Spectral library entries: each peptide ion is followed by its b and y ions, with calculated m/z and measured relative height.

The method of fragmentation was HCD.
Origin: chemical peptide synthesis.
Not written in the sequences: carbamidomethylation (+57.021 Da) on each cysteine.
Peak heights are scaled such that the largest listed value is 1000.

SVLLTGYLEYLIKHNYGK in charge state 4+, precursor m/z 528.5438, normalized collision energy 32
(147.113 96) (y1)
(187.108 596) (b2)
(204.134 117) (y2)
(300.192 181) (b3)
(309.653 32) (y5^2)
(367.198 74) (y3)
(373.701 43) (y6^2)
(379.213 21) (y9^3)
(430.243 117) (y7^2)
(481.241 106) (y4)
(486.785 128) (y8^2)
(568.317 447) (y9^2)
(618.299 266) (y5)
(632.838 436) (y10^2)
(636.680 138) (b16^3)
(689.380 553) (y11^2)
(746.394 266) (y6)
(770.912 192) (y12^2)
(799.422 511) (y13^2)
(849.946 1000) (y14^2)
(859.478 192) (y7)
(906.488 128) (y15^2)
(972.562 128) (y8)
(1135.626 96) (y9)
(1264.668 85) (y10)

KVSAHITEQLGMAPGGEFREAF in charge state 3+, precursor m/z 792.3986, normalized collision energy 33
(166.086 90) (y1)
(369.219 30) (b7^2)
(386.240 20) (b4)
(433.740 40) (b8^2)
(497.769 150) (b9^2)
(505.241 440) (y9^2)
(522.267 40) (y4)
(523.299 90) (b5)
(540.759 20) (y10^2)
(554.311 70) (b10^2)
(582.822 250) (b11^2)
(636.383 80) (b6)
(648.342 60) (b12^2)
(669.336 140) (y5)
(737.430 30) (b7)
(798.378 30) (y6)
(855.400 120) (y7)
(866.473 80) (b8)
(912.421 370) (y8)
(994.532 90) (b9)
(1009.474 1000) (y9)
(1080.511 140) (y10)
(1107.616 30) (b10)
(1164.637 110) (b11)
(1211.551 30) (y11)
(1268.573 90) (y12)
(1295.678 30) (b12)
(1366.715 30) (b13)

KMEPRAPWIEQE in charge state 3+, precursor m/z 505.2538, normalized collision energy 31
(148.060 550) (y1)
(260.143 40) (b2)
(276.119 130) (y2)
(321.673 20) (b5^2)
(389.185 110) (b3)
(405.718 30) (b7^2)
(498.758 920) (b8^2)
(555.300 1000) (b9^2)
(563.288 40) (y9^2)
(619.821 820) (b10^2)
(642.339 40) (b5)
(683.850 200) (b11^2)
(713.376 60) (b6)
(996.508 330) (b8)
(1109.592 80) (b9)
(1238.635 80) (b10)

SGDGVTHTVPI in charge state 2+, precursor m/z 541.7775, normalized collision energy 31
(145.061 50) (b2)
(229.155 1000) (y2)
(260.088 30) (b3)
(317.109 20) (b4)
(416.178 10) (b5)
(476.230 10) (b10^2)
(654.284 30) (b7)
(667.377 10) (y6)
(755.332 100) (b8)
(823.467 10) (y8)
(854.400 230) (b9)

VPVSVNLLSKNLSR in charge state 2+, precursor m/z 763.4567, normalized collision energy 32
(175.119 310) (y1)
(197.128 320) (b2)
(262.151 60) (y2)
(296.197 60) (b3)
(375.235 30) (y3)
(383.229 120) (b4)
(489.278 40) (y4)
(596.340 40) (b6)
(615.862 280) (y11^2)
(617.373 50) (y5)
(665.396 40) (y12^2)
(704.405 270) (y6)
(713.922 1000) (y13^2)
(817.489 430) (y7)
(930.573 170) (y8)
(1044.616 540) (y9)
(1143.684 150) (y10)
(1230.716 470) (y11)
(1329.785 190) (y12)

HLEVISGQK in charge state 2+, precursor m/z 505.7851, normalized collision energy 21
(147.113 90) (y1)
(251.150 860) (b2)
(380.193 100) (b3)
(419.225 80) (y4)
(437.256 20) (y8^2)
(479.261 70) (b4)
(532.309 70) (y5)
(592.345 90) (b5)
(631.377 160) (y6)
(679.377 20) (b6)
(760.420 1000) (y7)
(864.457 130) (b8)
(873.504 420) (y8)